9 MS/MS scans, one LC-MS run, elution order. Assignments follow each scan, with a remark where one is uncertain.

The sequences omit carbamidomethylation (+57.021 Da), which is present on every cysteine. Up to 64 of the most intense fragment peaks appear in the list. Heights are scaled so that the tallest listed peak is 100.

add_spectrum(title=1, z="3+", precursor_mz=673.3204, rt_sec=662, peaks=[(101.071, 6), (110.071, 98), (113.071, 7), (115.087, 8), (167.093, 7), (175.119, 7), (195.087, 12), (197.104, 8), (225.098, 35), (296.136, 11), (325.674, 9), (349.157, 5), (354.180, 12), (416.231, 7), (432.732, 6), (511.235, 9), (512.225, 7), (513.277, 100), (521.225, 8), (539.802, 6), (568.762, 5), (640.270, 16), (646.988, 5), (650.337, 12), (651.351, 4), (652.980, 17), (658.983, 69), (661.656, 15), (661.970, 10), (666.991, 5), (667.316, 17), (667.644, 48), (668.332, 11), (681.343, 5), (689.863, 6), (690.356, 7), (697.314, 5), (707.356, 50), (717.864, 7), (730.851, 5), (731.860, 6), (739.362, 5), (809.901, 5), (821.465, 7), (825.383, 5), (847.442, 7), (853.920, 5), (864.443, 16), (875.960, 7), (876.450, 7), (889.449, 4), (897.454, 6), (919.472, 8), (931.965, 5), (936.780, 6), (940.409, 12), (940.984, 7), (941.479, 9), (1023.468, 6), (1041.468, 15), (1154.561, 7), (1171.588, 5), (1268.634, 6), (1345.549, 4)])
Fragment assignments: 175.12 is y1, 416.23 is y4, 513.28 is y5, 650.34 is y6, 325.67 is y6(2+), 707.36 is y7, 354.18 is y7(2+), 864.44 is y8, 432.73 is y8(2+), 225.10 is b2, 296.14 is b3, 511.24 is b5, 640.27 is b6, 521.23 is b10(2+), 681.34 is y13-NH3(2+), 568.76 is b11-H2O(2+), 197.10 is a2, 667.32 is precursor-H2O(3+), 667.64 is precursor-NH3(3+), 167.09 is internal-GH-CO, 195.09 is internal-GH, 101.07 is imm Q, 110.07 is imm H
First choice: HSASQEGQDTIR[+0.9840]GHPGPSR (0.75); or HSASQEGQDTIRGHPGPSR at M+1 (0.15); or HSASQEGQ[+0.9840]DTIRGHPGPSR (0.10)
Organism: Homo sapiens

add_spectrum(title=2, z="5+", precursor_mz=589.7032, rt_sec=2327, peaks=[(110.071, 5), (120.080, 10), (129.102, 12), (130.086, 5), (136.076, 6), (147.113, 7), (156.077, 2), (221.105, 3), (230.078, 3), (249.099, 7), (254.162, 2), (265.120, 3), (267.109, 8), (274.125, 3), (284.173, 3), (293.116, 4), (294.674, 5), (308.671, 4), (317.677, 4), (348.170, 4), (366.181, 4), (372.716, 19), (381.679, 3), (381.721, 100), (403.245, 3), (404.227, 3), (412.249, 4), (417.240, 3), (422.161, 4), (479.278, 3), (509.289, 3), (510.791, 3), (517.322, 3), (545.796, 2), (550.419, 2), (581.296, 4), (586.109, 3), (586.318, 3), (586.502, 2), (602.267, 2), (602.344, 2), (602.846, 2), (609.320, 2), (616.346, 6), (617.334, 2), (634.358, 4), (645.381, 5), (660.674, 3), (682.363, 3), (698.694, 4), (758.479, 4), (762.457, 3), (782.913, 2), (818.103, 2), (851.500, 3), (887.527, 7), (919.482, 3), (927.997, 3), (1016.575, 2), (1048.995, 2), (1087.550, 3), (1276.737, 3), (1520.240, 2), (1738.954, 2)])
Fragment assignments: 147.11 is y1, 284.17 is y2, 509.29 is y4, 762.46 is y6, 381.72 is y6(2+), 545.80 is y9(2+), 602.34 is y10(2+), 682.36 is y11(2+), 660.67 is y16(3+), 698.69 is y17(3+), 267.11 is b2, 366.18 is b3, 851.50 is b7, 581.30 is b14(3+), 129.10 is y1-H2O, 130.09 is y1-NH3, 249.10 is b2-H2O, 348.17 is b3-H2O, 417.24 is b7-H2O(2+), 782.91 is b13-NH3(2+), 586.11 is precursor-H2O(5+), 230.08 is internal-ND, 254.16 is internal-PR, 274.13 is internal-IC, 479.28 is internal-PRPQ, 110.07 is imm H, 120.08 is imm F, 602.85 is y10(2+) isotope
First choice: EHVKPLFNMEDKICLVNDPRPQHK (0.90)
Mods: only the fixed ones | Calculated mass: 2943.4848 Da | Precursor error: -1.7 ppm | Bond coverage: 11 of 23 | Organism: Homo sapiens | Residues whose order the peaks leave open: E1-H2, K4-F7, M9-I13, V16-D18, P19-R20, P21-Q22

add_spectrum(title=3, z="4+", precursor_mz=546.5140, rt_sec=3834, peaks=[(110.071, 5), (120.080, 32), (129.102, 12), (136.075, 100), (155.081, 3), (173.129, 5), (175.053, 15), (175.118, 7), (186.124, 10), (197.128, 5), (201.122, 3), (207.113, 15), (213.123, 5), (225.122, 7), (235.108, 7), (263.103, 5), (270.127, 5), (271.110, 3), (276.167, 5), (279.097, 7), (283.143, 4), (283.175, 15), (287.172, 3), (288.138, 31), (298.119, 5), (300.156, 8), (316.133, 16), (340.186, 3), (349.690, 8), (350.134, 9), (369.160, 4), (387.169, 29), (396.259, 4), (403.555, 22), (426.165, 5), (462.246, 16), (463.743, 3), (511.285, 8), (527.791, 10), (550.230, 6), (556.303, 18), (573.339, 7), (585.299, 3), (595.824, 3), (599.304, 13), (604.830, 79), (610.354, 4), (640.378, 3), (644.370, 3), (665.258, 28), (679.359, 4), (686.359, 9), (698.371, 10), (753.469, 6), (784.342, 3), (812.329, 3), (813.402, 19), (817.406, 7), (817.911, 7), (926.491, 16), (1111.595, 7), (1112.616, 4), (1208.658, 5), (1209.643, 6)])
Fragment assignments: 175.12 is y1, 276.17 is y2, 462.25 is y3, 599.30 is y4, 300.16 is y4(2+), 698.37 is y5, 349.69 is y5(2+), 813.40 is y6, 926.49 is y7, 463.74 is y7(2+), 527.79 is y8(2+), 1111.60 is y9, 556.30 is y9(2+), 1208.66 is y10, 604.83 is y10(2+), 403.56 is y10(3+), 686.36 is y11(2+), 817.41 is y13(2+), 316.13 is b2, 387.17 is b3, 550.23 is b4, 665.26 is b5, 812.33 is b6, 595.82 is y10-H2O(2+), 298.12 is b2-H2O, 369.16 is b3-H2O, 175.05 is a1, 288.14 is a2, 155.08 is internal-PG, 186.12 is internal-GK, 207.11 is internal-AY-CO, 235.11 is internal-AY, 263.10 is internal-DF, 279.10 is internal-YD, 283.18 is internal-PGK, 350.13 is internal-AYD, 396.26 is internal-PGKI, 426.17 is internal-YDF, 511.29 is internal-PGKID, 610.35 is internal-PGKIDV, 110.07 is imm H, 120.08 is imm F, 136.08 is imm Y, 817.91 is y13(2+) isotope
First choice: [+42.0106]-CLAYDFYPGKIDVHWTR (0.99)
Mods: acetylation on the N-terminus | Calculated mass: 2182.0306 Da | Precursor error: -1.7 ppm | Bond coverage: 15 of 16 | Organism: Homo sapiens | Residues whose order the peaks leave open: C1-L2

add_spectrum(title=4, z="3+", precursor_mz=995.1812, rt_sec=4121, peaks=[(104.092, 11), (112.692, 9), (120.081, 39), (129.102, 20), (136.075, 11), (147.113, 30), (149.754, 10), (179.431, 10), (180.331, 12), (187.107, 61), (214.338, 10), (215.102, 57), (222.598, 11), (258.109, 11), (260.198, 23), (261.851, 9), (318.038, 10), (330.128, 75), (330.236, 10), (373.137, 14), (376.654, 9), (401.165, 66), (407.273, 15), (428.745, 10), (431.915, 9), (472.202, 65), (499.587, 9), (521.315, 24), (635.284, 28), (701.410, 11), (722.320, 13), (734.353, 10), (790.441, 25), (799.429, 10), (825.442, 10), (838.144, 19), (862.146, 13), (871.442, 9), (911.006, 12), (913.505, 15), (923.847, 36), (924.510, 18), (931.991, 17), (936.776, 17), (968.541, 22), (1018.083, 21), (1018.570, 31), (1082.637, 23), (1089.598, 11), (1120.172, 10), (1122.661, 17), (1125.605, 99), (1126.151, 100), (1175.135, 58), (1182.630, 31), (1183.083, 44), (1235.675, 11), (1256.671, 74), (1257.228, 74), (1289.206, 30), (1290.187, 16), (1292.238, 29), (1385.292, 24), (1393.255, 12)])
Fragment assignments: 147.11 is y1, 260.20 is y2, 407.27 is y3, 521.32 is y4, 911.01 is y16(2+), 1125.61 is y20(2+), 1175.14 is y21(2+), 1256.67 is y22(2+), 215.10 is b2, 330.13 is b3, 401.17 is b4, 472.20 is b5, 129.10 is y1-H2O, 187.11 is a2, 258.11 is internal-DAA, 120.08 is imm F, 136.08 is imm Y
First choice: DVDAAYVSKVDLESRVDTLTGEVNFLK (0.90)
Mods: none | Calculated mass: 2982.5186 Da | Precursor error: +1.1 ppm | Bond coverage: 11 of 26 | Organism: Homo sapiens | Residues whose order the peaks leave open: D1-V2, S8-D11, L12-V23

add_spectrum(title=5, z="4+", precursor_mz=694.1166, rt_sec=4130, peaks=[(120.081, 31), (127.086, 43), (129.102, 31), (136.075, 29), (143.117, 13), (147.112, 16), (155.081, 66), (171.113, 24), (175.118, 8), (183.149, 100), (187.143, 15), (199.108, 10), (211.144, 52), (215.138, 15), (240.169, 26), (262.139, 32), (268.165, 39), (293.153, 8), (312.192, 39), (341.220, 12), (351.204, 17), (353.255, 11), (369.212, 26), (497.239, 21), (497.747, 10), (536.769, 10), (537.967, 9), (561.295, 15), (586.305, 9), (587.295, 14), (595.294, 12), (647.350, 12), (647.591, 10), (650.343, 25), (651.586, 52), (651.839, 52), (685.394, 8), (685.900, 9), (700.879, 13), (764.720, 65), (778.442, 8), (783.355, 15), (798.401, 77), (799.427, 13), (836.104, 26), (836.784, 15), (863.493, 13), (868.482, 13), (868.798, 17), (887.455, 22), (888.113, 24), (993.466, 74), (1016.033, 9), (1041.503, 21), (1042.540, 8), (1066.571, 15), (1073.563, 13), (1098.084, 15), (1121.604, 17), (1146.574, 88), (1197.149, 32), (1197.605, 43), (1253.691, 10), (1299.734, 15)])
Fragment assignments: 147.11 is y1, 262.14 is y2, 993.47 is y8, 497.24 is y8(2+), 1041.50 is y16(2+), 1146.57 is y18(2+), 764.72 is y18(3+), 798.40 is y19(3+), 836.10 is y20(3+), 651.59 is y21(4+), 887.46 is y22(3+), 171.11 is b2, 268.17 is b3, 129.10 is y1-H2O, 143.12 is a2, 240.17 is a3, 312.19 is internal-PIT, 369.21 is internal-GPIT, 120.08 is imm F, 136.08 is imm Y, 651.84 is y21(4+) isotope
First choice: IGPITPLEFYREHVKPLFNMEDK (0.90)
Mods: none | Calculated mass: 2772.4309 Da | Precursor error: +2.3 ppm | Bond coverage: 9 of 22 | Organism: Homo sapiens | Residues whose order the peaks leave open: P6-L7, E8-K15, P16-E21

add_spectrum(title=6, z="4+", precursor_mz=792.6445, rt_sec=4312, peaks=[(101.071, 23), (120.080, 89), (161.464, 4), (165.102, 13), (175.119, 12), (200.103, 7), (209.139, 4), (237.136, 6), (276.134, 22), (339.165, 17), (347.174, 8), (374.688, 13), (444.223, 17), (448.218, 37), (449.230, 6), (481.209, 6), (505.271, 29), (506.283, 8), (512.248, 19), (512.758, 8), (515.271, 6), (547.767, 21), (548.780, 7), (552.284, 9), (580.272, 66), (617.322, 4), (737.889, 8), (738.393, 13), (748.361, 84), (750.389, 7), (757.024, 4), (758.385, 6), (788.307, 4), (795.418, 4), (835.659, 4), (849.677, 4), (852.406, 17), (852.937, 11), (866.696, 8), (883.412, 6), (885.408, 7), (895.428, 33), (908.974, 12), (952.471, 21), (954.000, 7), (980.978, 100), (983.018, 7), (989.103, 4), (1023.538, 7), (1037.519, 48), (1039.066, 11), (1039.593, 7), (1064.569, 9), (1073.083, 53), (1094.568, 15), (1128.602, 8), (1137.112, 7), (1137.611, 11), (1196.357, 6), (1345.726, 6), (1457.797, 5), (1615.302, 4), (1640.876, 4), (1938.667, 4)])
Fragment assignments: 175.12 is y1, 505.27 is y4, 852.41 is y13(2+), 952.47 is y15(2+), 980.98 is y16(2+), 1037.52 is y17(2+), 758.39 is y19(3+), 237.14 is b2, 481.21 is b4, 580.27 is b5, 339.17 is b6(2+), 748.36 is b7, 374.69 is b7(2+), 895.43 is b8, 448.22 is b8(2+), 512.25 is b9(2+), 547.77 is b10(2+), 209.14 is a2, 200.10 is internal-QA, 276.13 is internal-FQ, 444.22 is internal-PAFQ, 101.07 is imm Q, 120.08 is imm F
First choice: HVEDVPAFQALGSLNDLQFFRYN[+0.9840]SKDR (0.50); or HVEDVPAFQALGSLNDLQ[+0.9840]FFRYNSKDR (0.25); or HVEDVPAFQALGSLN[+0.9840]DLQFFRYNSKDR (0.20)
Localization is not certain.
Organism: Homo sapiens

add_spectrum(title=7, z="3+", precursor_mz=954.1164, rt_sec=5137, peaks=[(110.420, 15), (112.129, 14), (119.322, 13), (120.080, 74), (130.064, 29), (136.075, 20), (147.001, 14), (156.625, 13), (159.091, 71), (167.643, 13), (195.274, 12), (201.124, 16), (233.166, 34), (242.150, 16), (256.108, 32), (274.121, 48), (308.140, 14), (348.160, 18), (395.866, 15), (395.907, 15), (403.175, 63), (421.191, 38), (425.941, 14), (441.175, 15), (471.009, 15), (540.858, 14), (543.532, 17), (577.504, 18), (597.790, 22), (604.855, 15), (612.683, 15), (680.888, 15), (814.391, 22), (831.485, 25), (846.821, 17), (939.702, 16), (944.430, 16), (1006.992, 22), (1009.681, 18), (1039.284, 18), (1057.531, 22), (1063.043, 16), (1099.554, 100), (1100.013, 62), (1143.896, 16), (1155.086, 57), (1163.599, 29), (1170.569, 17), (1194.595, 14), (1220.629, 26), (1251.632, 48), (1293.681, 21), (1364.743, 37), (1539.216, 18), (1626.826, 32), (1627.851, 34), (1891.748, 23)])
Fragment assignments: 597.79 is y9(2+), 1100.01 is y19(2+), 274.12 is b2, 421.19 is b3, 256.11 is b2-H2O, 120.08 is imm F, 136.08 is imm Y, 159.09 is imm W
First choice: WSFLQGQ[+0.9840]DSAIFDLGHLYEEYQGR (0.35); or WSFLQGQDSAIFDLGHLYEEYQGR at M+1 (0.25); or other (0.40)
A deamidated peptide is hard to tell from a heavier isotope of the unmodified one.

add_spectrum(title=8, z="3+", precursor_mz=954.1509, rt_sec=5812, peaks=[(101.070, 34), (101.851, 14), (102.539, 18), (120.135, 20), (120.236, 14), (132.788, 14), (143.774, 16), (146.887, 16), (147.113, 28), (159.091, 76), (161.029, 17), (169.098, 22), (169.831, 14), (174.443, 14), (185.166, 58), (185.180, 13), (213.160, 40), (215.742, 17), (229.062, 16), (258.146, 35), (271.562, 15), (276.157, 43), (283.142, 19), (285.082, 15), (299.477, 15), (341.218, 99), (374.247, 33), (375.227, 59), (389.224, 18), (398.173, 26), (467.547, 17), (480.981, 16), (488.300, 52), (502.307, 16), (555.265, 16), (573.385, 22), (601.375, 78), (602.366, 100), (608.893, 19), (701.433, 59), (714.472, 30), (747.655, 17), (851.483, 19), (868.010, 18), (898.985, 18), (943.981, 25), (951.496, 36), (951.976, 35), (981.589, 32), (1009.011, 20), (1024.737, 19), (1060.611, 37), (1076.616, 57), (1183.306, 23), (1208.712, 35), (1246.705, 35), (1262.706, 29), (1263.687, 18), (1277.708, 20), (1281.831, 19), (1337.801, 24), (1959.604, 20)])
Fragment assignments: 147.11 is y1, 276.16 is y2, 375.23 is y3, 488.30 is y4, 701.43 is y6, 213.16 is b2, 341.22 is b3, 601.38 is b5, 258.15 is y2-H2O, 185.17 is a2, 283.14 is internal-NPA, 374.25 is internal-FLL, 502.31 is internal-QFLL, 101.07 is imm Q, 159.09 is imm W
First choice: LVQFLLMNPANDGGQWDM[+15.9949]LVNIVEK (0.65); or LVQFLLM[+15.9949]NPANDGGQWDMLVNIVEK (0.25)
Localization is not certain.
Organism: Homo sapiens

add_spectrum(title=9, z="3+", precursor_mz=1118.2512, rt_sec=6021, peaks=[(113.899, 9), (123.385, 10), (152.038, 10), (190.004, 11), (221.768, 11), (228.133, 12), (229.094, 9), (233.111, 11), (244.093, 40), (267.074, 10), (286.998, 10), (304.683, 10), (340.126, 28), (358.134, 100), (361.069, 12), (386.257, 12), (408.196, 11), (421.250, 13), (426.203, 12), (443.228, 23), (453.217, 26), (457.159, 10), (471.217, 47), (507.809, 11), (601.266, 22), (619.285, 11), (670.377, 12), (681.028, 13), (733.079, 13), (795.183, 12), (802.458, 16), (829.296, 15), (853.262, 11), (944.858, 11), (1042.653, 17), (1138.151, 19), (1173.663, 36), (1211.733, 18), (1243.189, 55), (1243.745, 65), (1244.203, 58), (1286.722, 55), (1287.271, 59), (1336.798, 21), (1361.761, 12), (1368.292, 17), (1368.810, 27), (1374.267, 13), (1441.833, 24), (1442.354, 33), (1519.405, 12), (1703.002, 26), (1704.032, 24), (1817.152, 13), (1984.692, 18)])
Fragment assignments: 802.46 is y7, 1286.72 is y12, 1243.19 is y24(2+), 244.09 is b2, 358.13 is b3, 471.22 is b4, 670.38 is y6-H2O, 340.13 is b3-H2O, 453.22 is b4-H2O, 601.27 is b5-NH3, 443.23 is a4
First choice: ENNIFYSPISITSALGM[+15.9949]VLLGAKDNTAQQIK (0.60); or other (0.40)

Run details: Taxon: Homo sapiens. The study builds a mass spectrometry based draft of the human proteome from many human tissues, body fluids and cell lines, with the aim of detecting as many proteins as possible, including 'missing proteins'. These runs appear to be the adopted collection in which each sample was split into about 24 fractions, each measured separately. Protease for the digest: trypsin. The data were collected using HCD fragmentation.